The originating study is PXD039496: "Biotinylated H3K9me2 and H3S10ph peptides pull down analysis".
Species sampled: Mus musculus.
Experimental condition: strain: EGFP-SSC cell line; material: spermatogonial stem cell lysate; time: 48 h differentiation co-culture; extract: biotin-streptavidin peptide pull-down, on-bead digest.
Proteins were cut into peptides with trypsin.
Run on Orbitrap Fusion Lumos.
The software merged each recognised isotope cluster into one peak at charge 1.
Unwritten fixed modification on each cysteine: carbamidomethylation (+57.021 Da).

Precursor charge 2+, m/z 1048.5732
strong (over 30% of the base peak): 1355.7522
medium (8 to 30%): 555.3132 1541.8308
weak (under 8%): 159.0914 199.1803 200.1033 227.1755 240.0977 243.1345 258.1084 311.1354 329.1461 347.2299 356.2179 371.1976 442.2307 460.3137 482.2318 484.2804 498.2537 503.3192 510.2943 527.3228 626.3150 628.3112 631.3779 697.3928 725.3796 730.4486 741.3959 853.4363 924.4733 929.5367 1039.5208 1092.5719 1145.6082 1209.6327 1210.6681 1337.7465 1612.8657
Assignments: [(159.0914, "imm. W"), (199.1803, "a2+"), (200.1033, "QA internal"), (227.1755, "b2+"), (240.0977, "EQ-H2O internal"), (243.1345, "LE internal"), (258.1084, "EQ internal"), (311.1354, "EQA-H2O internal"), (329.1461, "EQA internal"), (356.2179, "b3+"), (442.2307, "LEQA internal"), (484.2804, "b4+"), (498.2537, "PLSEA internal"), (503.3192, "y5+"), (527.3228, "a5+"), (555.3132, "b5+"), (626.3150, "PLSEAQ internal"), (631.3779, "y6+"), (730.4486, "y7+"), (741.3959, "b6+"), (929.5367, "y9+"), (1145.6082, "y11+"), (1337.7465, "y13-H2O+"), (1355.7522, "y13+"), (1541.8308, "y14+"), (1612.8657, "y15+")]
Candidate: LLEQAWPLSEAQVQASVVK
ID confidence: confident, 99%
Mods: none
Matched intensity: 81%
Taxon: Mus musculus
Observed mass: 2095.132 Da
Residues whose order the peaks leave open: P7-L8, S9-E10, A11-Q12, A15-K19